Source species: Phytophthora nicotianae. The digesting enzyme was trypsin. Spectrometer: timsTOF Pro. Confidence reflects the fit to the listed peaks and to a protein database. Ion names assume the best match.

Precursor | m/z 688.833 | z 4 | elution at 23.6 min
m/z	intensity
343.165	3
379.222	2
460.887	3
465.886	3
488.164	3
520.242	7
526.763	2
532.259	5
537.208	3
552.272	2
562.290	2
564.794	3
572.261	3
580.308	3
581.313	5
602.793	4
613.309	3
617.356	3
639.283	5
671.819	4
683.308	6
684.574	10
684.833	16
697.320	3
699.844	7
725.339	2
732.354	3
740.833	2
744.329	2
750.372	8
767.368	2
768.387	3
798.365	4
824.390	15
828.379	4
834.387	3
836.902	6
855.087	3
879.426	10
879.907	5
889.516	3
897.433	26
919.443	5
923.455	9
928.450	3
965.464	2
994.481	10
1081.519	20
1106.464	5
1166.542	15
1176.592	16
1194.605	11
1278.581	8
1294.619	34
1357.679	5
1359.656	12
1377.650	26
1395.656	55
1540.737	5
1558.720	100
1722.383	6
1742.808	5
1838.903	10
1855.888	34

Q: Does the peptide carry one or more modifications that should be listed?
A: No, none.

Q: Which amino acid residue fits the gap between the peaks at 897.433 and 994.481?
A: Gap 97.048: proline (P), residue mass 97.053.

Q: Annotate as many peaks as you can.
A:
- y6, 767.368
- y7 +G, 824.390
- y8 +V, 923.455
- y11 +DGA, 1166.542
- y12 +Q, 1294.619
- y13 +T, 1395.656
- y13+++, 465.886
- y14 +Y, 1558.720
- y14+++, 520.242
- y17 +PSL, 1855.888
- y17++, 928.450
- b5, 580.308
- b7 +ST, 768.387
- b8 +E, 897.433
- b9 +P, 994.481
- b10 +S, 1081.519
- b11 +L, 1194.605
- b12 +Y, 1357.679
- b16++, 879.907
- y12-NH3++, 639.283
- y13-H2O, 1377.650
- y17-H2O++, 919.443
- b5-H2O, 562.290
- b7-H2O, 750.372
- b8-H2O, 879.426
- b10-H2O++, 532.259
- b11-H2O, 1176.592
- precursor-NH3++++, 684.574

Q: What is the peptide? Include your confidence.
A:
  VTEHLSTEPSLYTQDGAVGSFKDDR (prob. 99%)

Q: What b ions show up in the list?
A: b5, b7, b8, b9, b10, b11, b12 and b16.

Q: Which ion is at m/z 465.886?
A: m/z 465.886 is labelled y13+++, which refers to the last 13 residues (TQDGAVGSFKDDR), charge 3+.